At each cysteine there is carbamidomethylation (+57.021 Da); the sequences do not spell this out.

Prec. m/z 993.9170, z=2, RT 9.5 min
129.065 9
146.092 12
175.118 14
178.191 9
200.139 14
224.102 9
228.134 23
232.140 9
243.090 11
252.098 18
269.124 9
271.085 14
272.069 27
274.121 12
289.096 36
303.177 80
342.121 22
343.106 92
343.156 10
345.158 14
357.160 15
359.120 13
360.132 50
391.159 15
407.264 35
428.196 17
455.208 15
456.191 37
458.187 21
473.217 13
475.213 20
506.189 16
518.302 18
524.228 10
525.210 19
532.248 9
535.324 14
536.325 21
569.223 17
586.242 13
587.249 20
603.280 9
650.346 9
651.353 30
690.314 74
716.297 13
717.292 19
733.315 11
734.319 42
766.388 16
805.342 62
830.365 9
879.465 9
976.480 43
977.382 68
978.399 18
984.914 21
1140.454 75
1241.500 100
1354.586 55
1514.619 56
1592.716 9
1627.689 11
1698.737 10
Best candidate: QCALCLTYGDDSANDAGR (prob. 0.99)
Modifications: only the fixed ones
Precursor error: -0.7 ppm
Explained intensity: 61%
Cleavages seen: 14 of 17
Peaks accounted for: {"1241.500": "y_12", "343.106": "b_3-NH3", "303.177": "y_3", "1140.454": "y_11", "690.314": "y_7", "977.382": "y_10", "805.342": "y_8", "1514.619": "y_14", "1354.586": "y_13", "360.132": "b_3", "456.191": "b_4-NH3", "289.096": "b_2", "272.069": "b_2-NH3", "342.121": "b_3-H2O", "984.914": "precursor-H2O^2", "455.208": "b_4-H2O", "175.118": "y_1", "271.085": "b_2-H2O", "345.158": "internal CAL", "473.217": "b_4", "274.121": "internal LC", "1627.689": "y_15", "1698.737": "y_16", "129.065": "internal AG", "532.248": "y_5", "232.140": "y_2", "603.280": "y_6"}

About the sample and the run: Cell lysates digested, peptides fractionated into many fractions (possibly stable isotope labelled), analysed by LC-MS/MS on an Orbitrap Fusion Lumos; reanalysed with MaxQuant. Sample details: material: cells. Digestion was done with trypsin. MS instrument: Orbitrap Fusion Lumos.